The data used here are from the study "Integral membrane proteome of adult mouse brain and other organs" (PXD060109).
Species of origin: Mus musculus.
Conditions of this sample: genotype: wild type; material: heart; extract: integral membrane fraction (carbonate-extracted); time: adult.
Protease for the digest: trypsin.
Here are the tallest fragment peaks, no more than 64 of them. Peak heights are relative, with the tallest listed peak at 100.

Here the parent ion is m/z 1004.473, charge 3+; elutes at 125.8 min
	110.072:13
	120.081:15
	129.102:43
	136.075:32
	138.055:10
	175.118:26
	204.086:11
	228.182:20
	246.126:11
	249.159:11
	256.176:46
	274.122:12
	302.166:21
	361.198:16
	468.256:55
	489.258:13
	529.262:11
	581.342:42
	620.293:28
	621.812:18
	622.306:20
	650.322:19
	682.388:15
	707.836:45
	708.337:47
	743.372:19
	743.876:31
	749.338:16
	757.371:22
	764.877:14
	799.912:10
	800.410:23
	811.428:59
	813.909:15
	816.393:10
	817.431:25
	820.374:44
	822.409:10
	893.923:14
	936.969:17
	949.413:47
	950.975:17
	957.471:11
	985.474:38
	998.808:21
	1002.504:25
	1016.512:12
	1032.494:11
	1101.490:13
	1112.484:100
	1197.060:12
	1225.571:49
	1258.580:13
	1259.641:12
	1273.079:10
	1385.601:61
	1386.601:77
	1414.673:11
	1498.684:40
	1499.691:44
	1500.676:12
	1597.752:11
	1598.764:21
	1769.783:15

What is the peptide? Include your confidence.
1. RVPDITEC(+71.04)KEGDVLC(+57.02)IYEAEMQWR (0.90)

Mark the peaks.
y1 = 175.118, y2 = 361.198, y3 = 489.258, y4 = 620.293, y5 = 749.338, y6 = 820.374, y7 = 949.413, y8 = 1112.484, y9 = 1225.571, y10 = 1385.601, y11 = 1498.684, y12 = 1597.752, y14 = 1769.783, b2 = 256.176, b4 = 468.256, b5 = 581.342, b6 = 682.388, b7 = 811.428, b8 = 985.474, b10(2+) = 621.812, b11(2+) = 650.322, b12 = 1414.673, b12(2+) = 707.836, b13(2+) = 757.371, b14(2+) = 813.909, b15(2+) = 893.923, b2-17(2+) = 120.081, a2 = 228.182, precursor-17(3+) = 998.808, internal LC(+57.02)-28 = 246.126, internal LC(+57.02) = 274.122, Imm-Y = 136.075, b12(2+) 13C = 708.337, y10 13C = 1386.601, y11 13C = 1499.691, y12 13C = 1598.764

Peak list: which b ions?
b2, b4, b5, b6, b7, b8, b10, b11, b12, b13, b14 and b15.

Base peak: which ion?
Ion: y8. m/z: 1112.484. Corresponds to the last 8 residues (YEAEMQWR), charge 1+.

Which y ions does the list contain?
y1, y2, y3, y4, y5, y6, y7, y8, y9, y10, y11, y12 and y14.

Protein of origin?
NADH dehydrogenase [ubiquinone] 1 beta subcomplex subunit 10 (Ndufb10, Q9DCS9), residues 70 to 93.